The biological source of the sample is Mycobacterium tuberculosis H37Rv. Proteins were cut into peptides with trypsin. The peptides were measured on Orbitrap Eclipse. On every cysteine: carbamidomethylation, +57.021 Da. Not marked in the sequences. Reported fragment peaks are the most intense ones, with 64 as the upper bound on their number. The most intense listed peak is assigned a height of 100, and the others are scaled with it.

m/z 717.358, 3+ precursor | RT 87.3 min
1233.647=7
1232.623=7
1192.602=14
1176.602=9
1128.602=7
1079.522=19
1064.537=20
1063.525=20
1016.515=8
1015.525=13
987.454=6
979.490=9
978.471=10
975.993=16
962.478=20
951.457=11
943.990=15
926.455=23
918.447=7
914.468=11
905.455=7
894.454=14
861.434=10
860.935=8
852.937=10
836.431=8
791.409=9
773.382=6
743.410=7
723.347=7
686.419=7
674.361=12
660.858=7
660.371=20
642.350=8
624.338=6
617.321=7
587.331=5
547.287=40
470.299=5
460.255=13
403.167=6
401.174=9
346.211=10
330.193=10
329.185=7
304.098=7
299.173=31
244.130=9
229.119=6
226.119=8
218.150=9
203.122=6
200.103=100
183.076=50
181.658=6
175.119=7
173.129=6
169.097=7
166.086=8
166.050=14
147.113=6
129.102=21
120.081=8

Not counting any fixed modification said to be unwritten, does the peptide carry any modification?
Yes, the peptide is modified: oxidation on M4.

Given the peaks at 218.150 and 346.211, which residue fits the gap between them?
Observed difference: 128.061. Matching residue: glutamine (Q). Residue mass: 128.059.

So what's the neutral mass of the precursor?
Neutral mass = 3 × (m/z − 1.00728) = 2149.052 Da.

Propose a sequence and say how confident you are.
{"AQVM[+15.9949]GDLDKLTGNMISNQAK": "high, 95%"}

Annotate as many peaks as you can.
y1 (147.113) | y2 (218.150) | y3 (346.211) | y4 (460.255) | y5 (547.287) | y6 (660.371) | y7 (791.409) | y8 (905.455) | y9 (962.478) | y10 (1063.525) | y11 (1176.602) | y16++ (852.937) | y17++ (926.455) | y18++ (975.993) | b2 (200.103) | b3 (299.173) | y1-H2O (129.102) | y3-NH3 (329.185) | y17-CH4SO++ (894.454) | y18-CH4SO++ (943.990) | b2-NH3 (183.076) | int DL (229.119) | int DK (244.130) | int LDKL (470.299)
Further peaks fit a co-eluting peptide: TVPALDIDAYAQR, charge 2, m/z 716.88; its peaks: y1 (175.119) | y6 (723.347) | y7 (836.431) | y8 (951.457) | y9 (1064.537)